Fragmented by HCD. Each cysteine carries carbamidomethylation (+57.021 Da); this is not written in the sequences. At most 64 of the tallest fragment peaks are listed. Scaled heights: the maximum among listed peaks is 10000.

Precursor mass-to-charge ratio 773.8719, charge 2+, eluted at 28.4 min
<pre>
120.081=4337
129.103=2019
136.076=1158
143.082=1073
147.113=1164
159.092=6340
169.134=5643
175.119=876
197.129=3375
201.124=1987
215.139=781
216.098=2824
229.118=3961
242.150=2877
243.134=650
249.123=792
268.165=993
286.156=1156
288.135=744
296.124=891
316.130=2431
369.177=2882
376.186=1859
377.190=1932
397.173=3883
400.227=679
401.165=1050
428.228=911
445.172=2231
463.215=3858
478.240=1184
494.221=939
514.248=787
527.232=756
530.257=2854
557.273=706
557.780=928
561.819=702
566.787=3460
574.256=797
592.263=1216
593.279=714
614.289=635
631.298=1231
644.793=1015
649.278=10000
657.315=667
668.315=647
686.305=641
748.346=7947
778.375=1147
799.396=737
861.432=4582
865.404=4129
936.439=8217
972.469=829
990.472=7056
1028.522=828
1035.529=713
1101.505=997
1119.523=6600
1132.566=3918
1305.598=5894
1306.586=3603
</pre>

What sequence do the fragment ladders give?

For precursor m/z 773.8719 and charge 2+: neutral mass 1545.729 Da.

The y series goes from the C-terminus, and its starting value is water plus a proton (19.018):
y1 147.113: +128.095 = K
y3 376.186: +229.073 = a gap that fits D + N (order open)
y4 463.215: +87.029 = S
y5 592.263: +129.048 = E
y6 649.278: +57.015 = G
y7 748.346: +99.068 = V
y8 861.432: +113.086 = L/I
y9 990.472: +129.040 = E
y10 1119.523: +129.051 = E
y11 1305.598: +186.075 = W
How far from the last y ion to MH+? 241.14 = a gap that fits L/I + Q (order open)

Beginning at a proton (1.007), read the b ions from the N-terminus:
b2 143.082: +142.075 = tentatively A + A
b3 242.150: +99.068 = V
b4 428.228: +186.078 = W
b5 557.273: +129.045 = E
b6 686.305: +129.032 = E
b7 799.396: +113.091 = L/I

So far the sequence reads {142.075}VWEELVGES{229.073}K, with masses in place of the unread parts. L = Leu or Ile.

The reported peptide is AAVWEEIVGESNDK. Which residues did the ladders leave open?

- AA: calculated 142.074, observed 142.075
- ND: calculated 229.070, observed 229.073
Calculated mass 1545.731 Da; observed 1545.729 Da.

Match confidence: almost certain
Matched peaks:
  649.278 y6+
  748.346 y7+
  990.472 y9+
  1119.523 y10+
  159.092 imm(W)
  1305.598 y11+
  861.432 y8+
  463.215 y4+
  242.150 b3+
  316.130 internal WE
  445.172 internal WEE
  129.103 y1-H2O+
  376.186 y3+
  592.263 y5+
  147.113 y1+
  286.156 internal VW
  143.082 b2+
  644.793 y11-NH3++
  1101.505 y10-H2O+
  428.228 b4+
  972.469 y9-H2O+
  574.256 y5-H2O+
  215.139 internal EI-CO
  288.135 internal WE-CO
  799.396 b7+
  557.273 b5+
  243.134 internal EI
  668.315 b6-H2O+
  686.305 b6+